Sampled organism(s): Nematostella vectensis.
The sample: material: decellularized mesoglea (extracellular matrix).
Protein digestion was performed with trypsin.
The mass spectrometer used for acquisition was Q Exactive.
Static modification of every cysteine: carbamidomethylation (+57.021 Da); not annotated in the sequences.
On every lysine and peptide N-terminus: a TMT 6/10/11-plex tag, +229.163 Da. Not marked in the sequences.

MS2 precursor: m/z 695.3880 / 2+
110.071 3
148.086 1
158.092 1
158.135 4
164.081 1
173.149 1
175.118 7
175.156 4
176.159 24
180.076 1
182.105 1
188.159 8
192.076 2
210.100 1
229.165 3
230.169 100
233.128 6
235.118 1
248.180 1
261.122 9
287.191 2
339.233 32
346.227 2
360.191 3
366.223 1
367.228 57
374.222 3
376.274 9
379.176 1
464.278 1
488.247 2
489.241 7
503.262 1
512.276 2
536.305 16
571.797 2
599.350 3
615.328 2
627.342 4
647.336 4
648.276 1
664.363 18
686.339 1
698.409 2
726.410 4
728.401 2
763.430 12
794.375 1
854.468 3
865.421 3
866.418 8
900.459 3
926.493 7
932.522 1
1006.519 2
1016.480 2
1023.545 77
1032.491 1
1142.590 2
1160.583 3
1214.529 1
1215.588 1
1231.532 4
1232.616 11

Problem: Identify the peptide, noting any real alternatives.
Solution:
#1 HPYVQCK (confidence 99%)

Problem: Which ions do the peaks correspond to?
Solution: immonium H 110.071, intact tag 230.169, int. PY-CO 233.128, int. PY 261.122, a1+ 339.233, int. PYV 360.191, b1+ 367.228, y1+ 376.274, b2+ 464.278, int. PYVQ 488.247, y6++ 512.276, y2+ 536.305, a3+ 599.350, b3+ 627.342, y3-NH3+ 647.336, int. PYVQC 648.276, y3+ 664.363, b4+ 726.410, y4+ 763.430, b5+ 854.468, y5+ 926.493, y6-NH3+ 1006.519, y6+ 1023.545

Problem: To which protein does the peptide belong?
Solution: Uncharacterized protein (NEMVEDRAFT_v1g245535, A7SIT4), residues 74 to 80.

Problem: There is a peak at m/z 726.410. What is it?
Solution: The peak at m/z 726.410 comes from b4+, that is, the first 4 residues (HPYV), charge 1+.

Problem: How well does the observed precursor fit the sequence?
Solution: The calculated m/z is 695.3893, so the error is -1.9 ppm.